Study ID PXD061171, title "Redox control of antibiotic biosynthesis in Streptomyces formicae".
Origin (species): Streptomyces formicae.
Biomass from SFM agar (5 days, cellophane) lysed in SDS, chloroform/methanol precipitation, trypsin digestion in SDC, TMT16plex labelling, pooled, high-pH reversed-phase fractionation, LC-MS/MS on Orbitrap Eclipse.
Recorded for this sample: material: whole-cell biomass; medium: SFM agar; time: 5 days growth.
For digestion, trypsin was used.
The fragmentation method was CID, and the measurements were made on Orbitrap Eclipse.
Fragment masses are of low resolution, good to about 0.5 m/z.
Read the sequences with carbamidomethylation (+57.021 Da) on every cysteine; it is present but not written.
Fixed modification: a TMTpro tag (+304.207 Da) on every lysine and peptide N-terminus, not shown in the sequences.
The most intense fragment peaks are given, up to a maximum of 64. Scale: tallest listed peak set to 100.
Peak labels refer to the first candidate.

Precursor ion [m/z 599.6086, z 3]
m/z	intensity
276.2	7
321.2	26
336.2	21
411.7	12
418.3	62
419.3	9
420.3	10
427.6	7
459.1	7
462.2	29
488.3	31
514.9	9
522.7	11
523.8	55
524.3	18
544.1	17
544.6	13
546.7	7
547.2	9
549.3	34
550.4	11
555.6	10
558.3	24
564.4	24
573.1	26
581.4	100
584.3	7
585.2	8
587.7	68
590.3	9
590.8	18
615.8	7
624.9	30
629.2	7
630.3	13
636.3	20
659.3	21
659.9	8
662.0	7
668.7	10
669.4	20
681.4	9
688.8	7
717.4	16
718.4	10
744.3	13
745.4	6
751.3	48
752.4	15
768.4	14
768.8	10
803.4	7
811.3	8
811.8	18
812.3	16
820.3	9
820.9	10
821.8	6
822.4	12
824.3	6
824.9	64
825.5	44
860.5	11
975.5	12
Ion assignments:
y2 276.2
y8++ 411.7
b1 418.3
b1 M+1 419.3
y4 462.2
b6++ 488.3
b7-H2O++ 514.9
b7++ 523.8
y5 549.3
y5 M+1 550.4
b8++ 581.4
y11++ 584.3
b9-H2O++ 615.8
b9++ 624.9
b3 630.3
y6 636.3
b10-H2O++ 659.3
y7 751.3
y7 M+1 752.4
b13++ 811.8
y8 822.4
b5 860.5
b6 975.5
Interpretation: LPDDDDADSSGETR
Estimated confidence: confident
Chemical formula: C65[13C]7H114N18[15N]2O33; Theoretical neutral mass: 1795.8033 Da; Error: +0.4 ppm; Share of listed intensity explained: 47%; Cleavages seen: 10 of 13; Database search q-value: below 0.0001; Protein match: Alkaline shock protein 23 (KY5_6522c, A0A291QIA6)